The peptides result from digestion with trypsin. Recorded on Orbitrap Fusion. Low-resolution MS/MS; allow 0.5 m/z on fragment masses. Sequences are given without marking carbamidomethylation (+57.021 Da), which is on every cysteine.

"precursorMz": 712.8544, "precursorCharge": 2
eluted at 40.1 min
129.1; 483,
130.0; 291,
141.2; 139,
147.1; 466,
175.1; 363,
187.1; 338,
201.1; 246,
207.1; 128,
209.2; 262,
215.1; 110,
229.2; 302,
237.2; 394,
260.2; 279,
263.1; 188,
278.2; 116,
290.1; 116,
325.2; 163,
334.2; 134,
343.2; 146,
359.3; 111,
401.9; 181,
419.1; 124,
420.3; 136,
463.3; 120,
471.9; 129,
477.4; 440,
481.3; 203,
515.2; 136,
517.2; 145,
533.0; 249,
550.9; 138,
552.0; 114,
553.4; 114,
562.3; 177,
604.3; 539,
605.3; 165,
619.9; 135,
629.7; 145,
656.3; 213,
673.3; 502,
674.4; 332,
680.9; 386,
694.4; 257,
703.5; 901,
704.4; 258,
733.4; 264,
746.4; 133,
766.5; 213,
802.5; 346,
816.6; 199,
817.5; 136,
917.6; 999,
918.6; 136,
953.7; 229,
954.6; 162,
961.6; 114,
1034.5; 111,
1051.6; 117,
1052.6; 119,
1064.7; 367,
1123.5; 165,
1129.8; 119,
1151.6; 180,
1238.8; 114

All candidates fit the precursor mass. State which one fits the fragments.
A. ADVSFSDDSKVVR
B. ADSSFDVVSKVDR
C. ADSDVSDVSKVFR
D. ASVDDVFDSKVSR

Option: B; peptide: ADSSFDVVSKVDR.

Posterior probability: 0.99
Labelled peaks: 917.6 y8; 703.5 y6; 604.3 y5; 1064.7 y9; 175.1 y1; 802.5 y7; 187.1 b2; 533.0 y9++; 401.9 y7++; 1151.6 y10; 343.2 b4-H2O; 517.2 y4; 918.6 y8 M+1; 619.9 y11++; 290.1 y2; 1238.8 y11